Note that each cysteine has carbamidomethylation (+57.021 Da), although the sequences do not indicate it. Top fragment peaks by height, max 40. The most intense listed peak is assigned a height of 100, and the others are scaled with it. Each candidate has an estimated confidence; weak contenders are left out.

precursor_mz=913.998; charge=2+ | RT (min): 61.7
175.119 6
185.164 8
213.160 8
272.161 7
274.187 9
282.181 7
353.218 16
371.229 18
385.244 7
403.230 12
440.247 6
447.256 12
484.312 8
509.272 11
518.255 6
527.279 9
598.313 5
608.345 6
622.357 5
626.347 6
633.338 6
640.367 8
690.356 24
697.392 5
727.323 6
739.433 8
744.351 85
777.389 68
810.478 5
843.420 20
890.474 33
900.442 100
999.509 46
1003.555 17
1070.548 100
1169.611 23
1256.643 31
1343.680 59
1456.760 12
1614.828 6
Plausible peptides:
#1 IVSAISSVAVGVPEDEVR - secure, 99%
Modified residues: none; Calculated mass: 1825.9785 Da; Backbone bonds with an ion: 14 of 17
Peak labels:
175.119	y1
274.187	y2
403.230	y3
518.255	y4
744.351	y6
843.420	y7
900.442	y8
999.509	y9
1070.548	y10
1169.611	y11
1256.643	y12
1343.680	y13
1456.760	y14
1614.828	y16
213.160	b2
371.229	b4
484.312	b5
727.323	y6-NH3
282.181	b3-H2O
353.218	b4-H2O
640.367	b7-H2O
739.433	b8-H2O
810.478	b9-H2O
185.164	a2
272.161	int. SAI

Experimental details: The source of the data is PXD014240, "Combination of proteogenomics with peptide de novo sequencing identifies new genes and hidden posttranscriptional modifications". The sample material stems from Sordaria macrospora. Sample details: strain: R19027 (wild type); genotype: wild type; genome: PRJNA391581; material: mycelium; time: 7 days; medium: BMM liquid medium; method: trypsin digestion, pH 8. Digestion enzyme: trypsin.